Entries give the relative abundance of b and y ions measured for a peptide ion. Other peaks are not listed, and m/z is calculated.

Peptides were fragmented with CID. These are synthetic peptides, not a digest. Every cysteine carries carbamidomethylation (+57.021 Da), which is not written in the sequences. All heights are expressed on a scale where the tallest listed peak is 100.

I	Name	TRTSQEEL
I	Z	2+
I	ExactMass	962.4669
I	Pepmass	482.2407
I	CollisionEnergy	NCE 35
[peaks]
(258.156 19) b2
(261.145 8) y2
(352.172 5) b6^2
(359.204 4) b3
(390.187 13) y3
(416.693 100) b7^2
(446.236 8) b4
(518.246 4) y4
(574.294 22) b5
(605.278 1) y5
(703.337 29) b6
(706.325 21) y6
(832.380 56) b7

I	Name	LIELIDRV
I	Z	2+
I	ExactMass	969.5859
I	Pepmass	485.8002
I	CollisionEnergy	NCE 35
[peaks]
(227.175 40) b2
(274.187 5) y2
(356.218 21) b3
(372.716 4) y6^2
(389.214 29) y3
(427.261 34) b7^2
(429.258 3) y7^2
(469.302 23) b4
(502.298 38) y4
(582.386 14) b5
(615.382 31) y5
(697.413 2) b6
(744.425 100) y6
(853.514 11) b7
(857.509 2) y7

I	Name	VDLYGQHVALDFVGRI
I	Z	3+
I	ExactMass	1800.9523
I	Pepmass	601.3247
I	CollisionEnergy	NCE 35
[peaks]
(215.103 9) b2
(288.203 2) y2
(296.184 4) y5^2
(328.187 14) b3
(345.224 40) y3
(353.698 2) y6^2
(407.198 1) b7^2
(410.240 5) y7^2
(444.293 41) y4
(445.758 20) y8^2
(456.732 6) b8^2
(491.250 8) b4
(492.251 24) b9^2
(548.793 27) b10^2
(563.822 13) y10^2
(591.361 30) y5
(606.306 5) b11^2
(627.851 2) y11^2
(656.362 74) y12^2
(676.330 2) b6
(679.841 20) b12^2
(706.388 43) y6
(729.375 26) b13^2
(737.894 80) y13^2
(757.886 2) b14^2
(794.436 100) y14^2
(813.389 3) b7
(819.472 22) y7
(835.936 25) b15^2
(851.949 52) y15^2
(890.509 11) y8
(912.457 3) b8
(983.495 11) b9
(989.578 2) y9
(1096.579 4) b10
(1211.605 3) b11

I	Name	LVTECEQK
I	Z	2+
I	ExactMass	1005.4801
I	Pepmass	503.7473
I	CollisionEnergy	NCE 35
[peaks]
(213.160 24) b2
(275.171 2) y2
(314.207 3) b3
(397.671 13) y6^2
(404.214 7) y3
(443.250 3) b4
(447.205 17) y7^2
(564.245 8) y4
(693.287 7) y5
(732.323 2) b6
(794.335 100) y6
(860.382 4) b7
(893.403 2) y7

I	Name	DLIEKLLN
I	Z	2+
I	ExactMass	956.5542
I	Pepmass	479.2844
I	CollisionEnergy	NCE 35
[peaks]
(229.118 43) b2
(246.145 2) y2
(342.202 32) b3
(356.716 3) b6^2
(359.229 3) y3
(365.229 20) y6^2
(413.258 6) b7^2
(471.245 100) b4
(487.324 8) y4
(599.340 6) b5
(616.366 49) y5
(712.424 15) b6
(729.451 60) y6
(825.508 44) b7

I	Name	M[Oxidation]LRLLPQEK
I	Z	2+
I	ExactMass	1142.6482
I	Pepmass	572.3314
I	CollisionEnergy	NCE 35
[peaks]
(276.155 12) y2
(499.279 8) b8^2
(501.267 69) y4
(530.312 8) b4
(614.351 4) y5
(643.396 100) b5
(727.435 4) y6
(868.507 31) b7
(883.536 12) y7
(997.550 31) b8

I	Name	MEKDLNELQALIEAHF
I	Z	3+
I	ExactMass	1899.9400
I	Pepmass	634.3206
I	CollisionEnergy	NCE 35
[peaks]
(252.610 2) b4^2
(261.090 3) b2
(303.145 7) y2
(309.152 2) b5^2
(365.200 3) y6^2
(374.182 9) y3
(389.185 4) b3
(400.719 1) y7^2
(430.695 6) b7^2
(464.748 10) y8^2
(487.237 30) b8^2
(503.225 41) y4
(504.212 14) b4
(521.290 10) y9^2
(551.266 30) b9^2
(585.811 7) y10^2
(586.784 28) b10^2
(616.309 100) y5
(617.296 46) b5
(643.326 21) b11^2
(699.375 3) y12^2
(699.869 35) b12^2
(729.393 42) y6
(731.339 11) b6
(756.888 4) y13^2
(764.390 25) b13^2
(799.908 8) b14^2
(800.430 58) y7
(820.936 11) y14^2
(860.382 16) b7
(868.438 55) b15^2
(885.457 10) y15^2
(928.489 27) y8
(973.466 14) b8
(1041.573 2) y9
(1101.525 2) b9
(1172.562 3) b10
(1285.646 1) b11

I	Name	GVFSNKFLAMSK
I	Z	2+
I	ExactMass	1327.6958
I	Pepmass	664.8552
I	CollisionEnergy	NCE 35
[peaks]
(234.145 14) y2
(304.166 5) b3
(348.691 2) y6^2
(365.185 16) y3
(391.198 3) b4
(436.222 25) y4
(469.760 6) y8^2
(482.766 3) b9^2
(505.241 2) b5
(513.276 15) y9^2
(548.286 8) b10^2
(549.307 17) y5
(586.810 100) y10^2
(591.802 3) b11^2
(633.336 10) b6
(636.344 8) y11^2
(696.375 27) y6
(780.404 9) b7
(824.470 14) y7
(893.488 13) b8
(938.513 15) y8
(964.525 18) b9
(1025.545 27) y9
(1095.566 22) b10
(1172.613 15) y10
(1182.598 12) b11

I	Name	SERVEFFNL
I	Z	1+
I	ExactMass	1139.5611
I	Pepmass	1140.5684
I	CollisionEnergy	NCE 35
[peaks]
(373.183 12) b3
(472.251 6) b4
(540.282 2) y4
(601.294 51) b5
(748.362 16) b6
(895.431 22) b7
(924.494 100) y7
(1009.474 54) b8
(1053.536 4) y8

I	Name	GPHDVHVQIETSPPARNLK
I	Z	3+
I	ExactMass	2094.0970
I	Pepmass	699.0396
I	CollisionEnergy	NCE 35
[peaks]
(292.140 2) b3
(371.685 2) b7^2
(398.245 20) y7^2
(407.167 7) b4
(435.714 16) b8^2
(441.761 4) y8^2
(492.285 13) y9^2
(506.236 9) b5
(530.341 7) y4
(556.807 18) y10^2
(601.378 4) y5
(607.302 9) b11^2
(613.349 9) y11^2
(643.295 11) b6
(650.818 18) b12^2
(677.378 22) y12^2
(726.912 13) y13^2
(742.363 9) b7
(795.484 100) y7
(844.976 27) y15^2
(861.440 7) b16^2
(870.422 7) b8
(882.516 18) y8
(902.489 67) y16^2
(918.461 4) b17^2
(971.019 27) y17^2
(975.003 22) b18^2
(983.563 29) y9
(1112.548 16) b10
(1225.690 4) y11
(1300.628 4) b12

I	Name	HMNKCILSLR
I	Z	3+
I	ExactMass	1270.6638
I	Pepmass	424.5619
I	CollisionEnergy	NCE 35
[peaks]
(175.119 4) y1
(244.663 1) y4^2
(256.126 2) b4^2
(269.107 16) b2
(288.203 4) y2
(336.141 24) b5^2
(375.235 52) y3
(381.221 21) y6^2
(383.150 4) b3
(392.683 39) b6^2
(445.268 4) y7^2
(449.225 10) b7^2
(488.319 100) y4
(492.741 2) b8^2
(502.289 21) y8^2
(511.245 24) b4
(549.283 3) b9^2
(567.810 39) y9^2
(601.403 42) y5
(671.275 2) b5
(761.434 11) y6
(784.359 1) b6

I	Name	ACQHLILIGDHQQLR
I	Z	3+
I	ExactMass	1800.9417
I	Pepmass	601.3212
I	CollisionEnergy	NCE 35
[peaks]
(175.119 3) y1
(232.075 12) b2
(249.100 5) b4^2
(272.664 2) y4^2
(288.203 4) y2
(305.642 1) b5^2
(341.193 32) y5^2
(360.134 4) b3
(362.184 4) b6^2
(398.707 10) y6^2
(416.262 13) y3
(418.726 6) b7^2
(427.217 25) y7^2
(475.268 9) b8^2
(483.759 25) y8^2
(497.193 13) b4
(503.779 24) b9^2
(540.301 29) y9^2
(544.320 44) y4
(561.292 8) b10^2
(610.277 10) b5
(629.822 9) b11^2
(653.385 33) y11^2
(681.379 18) y5
(693.851 9) b12^2
(721.915 100) y12^2
(723.361 17) b6
(757.880 13) b13^2
(785.944 74) y13^2
(796.406 30) y6
(814.422 16) b14^2
(836.445 30) b7
(853.427 42) y7
(865.960 5) y14^2
(949.529 14) b8
(966.512 14) y8
(1006.550 16) b9
(1079.596 8) y9
(1121.577 14) b10
(1192.680 6) y10
(1305.764 2) y11

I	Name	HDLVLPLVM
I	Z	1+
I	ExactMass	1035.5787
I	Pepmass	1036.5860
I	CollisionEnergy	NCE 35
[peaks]
(366.177 8) b3
(459.264 10) y4
(465.246 19) b4
(572.348 9) y5
(578.330 68) b5
(671.416 2) y6
(675.382 7) b6
(784.500 3) y7
(788.466 23) b7
(887.535 100) b8

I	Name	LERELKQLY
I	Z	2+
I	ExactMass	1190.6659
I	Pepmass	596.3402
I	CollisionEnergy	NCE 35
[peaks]
(182.081 3) y1
(243.134 2) b2
(295.165 12) y2
(385.232 8) b6^2
(399.235 4) b3
(423.224 5) y3
(449.261 30) b7^2
(475.277 13) y7^2
(505.803 100) b8^2
(528.278 8) b4
(539.798 1) y8^2
(551.319 6) y4
(641.362 27) b5
(664.403 3) y5
(769.457 46) b6
(793.445 2) y6
(897.515 20) b7
(949.547 1) y7